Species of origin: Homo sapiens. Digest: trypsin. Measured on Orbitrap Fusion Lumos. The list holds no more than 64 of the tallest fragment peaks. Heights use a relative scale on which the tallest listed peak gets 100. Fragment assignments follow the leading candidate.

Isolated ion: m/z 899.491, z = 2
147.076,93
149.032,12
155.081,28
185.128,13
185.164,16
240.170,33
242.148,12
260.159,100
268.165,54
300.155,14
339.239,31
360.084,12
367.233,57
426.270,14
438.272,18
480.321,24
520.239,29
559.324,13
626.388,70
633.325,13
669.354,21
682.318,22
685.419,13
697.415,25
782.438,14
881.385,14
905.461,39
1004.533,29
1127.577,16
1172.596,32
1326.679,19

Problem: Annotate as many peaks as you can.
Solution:
m/z 147.076: y1
m/z 155.081: int(PG)
m/z 185.128: b2
m/z 242.148: y2-18
m/z 260.159: y2
m/z 268.165: int(PGL)
m/z 367.233: int(PGLV)
m/z 426.270: b4
m/z 626.388: y6
m/z 669.354: b6
m/z 697.415: y7
m/z 782.438: b7
m/z 1172.596: b11
m/z 1326.679: b13

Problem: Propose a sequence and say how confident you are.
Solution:
1. LALQQDLTSMAPGLVIQ, 99%

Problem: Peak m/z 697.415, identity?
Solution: The ion at m/z 697.415 is y7, corresponding to the last 7 residues (APGLVIQ), charge 1+.

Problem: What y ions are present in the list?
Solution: y1, y2, y6 and y7.